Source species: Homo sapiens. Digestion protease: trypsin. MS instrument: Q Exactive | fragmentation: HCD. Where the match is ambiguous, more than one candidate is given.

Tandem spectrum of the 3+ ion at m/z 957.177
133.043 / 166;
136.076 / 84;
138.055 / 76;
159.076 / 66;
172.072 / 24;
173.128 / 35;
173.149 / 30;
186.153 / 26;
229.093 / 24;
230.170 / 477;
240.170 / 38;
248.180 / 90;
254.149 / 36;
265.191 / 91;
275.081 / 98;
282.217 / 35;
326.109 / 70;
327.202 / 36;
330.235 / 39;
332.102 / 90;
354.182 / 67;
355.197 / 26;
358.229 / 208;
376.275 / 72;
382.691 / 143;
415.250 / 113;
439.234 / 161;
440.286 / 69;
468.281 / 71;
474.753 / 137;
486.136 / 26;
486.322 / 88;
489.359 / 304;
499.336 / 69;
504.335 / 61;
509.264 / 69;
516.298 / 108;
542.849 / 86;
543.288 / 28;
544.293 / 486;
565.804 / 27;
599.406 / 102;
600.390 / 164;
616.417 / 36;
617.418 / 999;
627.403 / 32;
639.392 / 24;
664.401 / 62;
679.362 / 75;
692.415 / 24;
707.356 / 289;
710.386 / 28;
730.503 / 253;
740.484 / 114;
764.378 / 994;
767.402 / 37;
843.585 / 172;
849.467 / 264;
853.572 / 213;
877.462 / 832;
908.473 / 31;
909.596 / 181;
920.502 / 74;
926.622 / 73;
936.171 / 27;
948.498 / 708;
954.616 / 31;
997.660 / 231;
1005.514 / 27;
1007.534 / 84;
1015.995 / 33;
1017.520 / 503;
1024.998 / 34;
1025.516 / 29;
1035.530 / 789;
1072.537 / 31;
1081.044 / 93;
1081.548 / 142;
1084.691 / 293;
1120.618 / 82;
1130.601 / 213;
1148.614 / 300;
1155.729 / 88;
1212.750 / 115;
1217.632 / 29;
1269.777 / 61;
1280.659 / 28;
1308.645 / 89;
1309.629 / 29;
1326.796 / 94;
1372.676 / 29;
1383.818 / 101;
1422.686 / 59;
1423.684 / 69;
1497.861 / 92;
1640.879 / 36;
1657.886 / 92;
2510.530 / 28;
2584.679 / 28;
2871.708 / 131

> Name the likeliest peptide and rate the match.
#1 (+229.16)-QGEYGLASIC(+57.02)NGGGGASAM(+15.99)LIQK(+229.16)L (90%)

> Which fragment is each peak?
489.359 = y(2), 617.418 = y(3), 730.503 = y(4), 843.585 = y(5), 358.229 = b(1), 415.250 = b(2), 544.293 = b(3), 707.356 = b(4), 764.378 = b(5), 877.462 = b(6), 948.498 = b(7), 1035.530 = b(8), 1148.614 = b(9), 1308.645 = b(10), 1422.686 = b(11), 599.406 = y(3)-18, 600.390 = y(3)-17, 926.622 = y(6)-64, 997.660 = y(7)-64, 1084.691 = y(8)-64, 1155.729 = y(9)-64, 1212.750 = y(10)-64, 1269.777 = y(11)-64, 1326.796 = y(12)-64, 1383.818 = y(13)-64, 1497.861 = y(14)-64, 1657.886 = y(15)-64, 1017.520 = b(8)-18, 1130.601 = b(9)-18, 330.235 = a(1), 516.298 = a(3), 679.362 = a(4), 849.467 = a(6), 920.502 = a(7), 1007.534 = a(8), 1120.618 = a(9), 159.076 = internal AS, 172.072 = internal NG, 229.093 = internal NGG, 275.081 = internal C(+57.02)N, 332.102 = internal C(+57.02)NG, 486.322 = internal QK(+229.16), 133.043 = immonium C(cam), 136.076 = immonium Y, 230.170 = whole tag, 1423.684 = b(11) iso1

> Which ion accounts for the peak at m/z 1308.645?
m/z 1308.645 = b(10); the first 10 residues (QGEYGLASIC), charge 1+.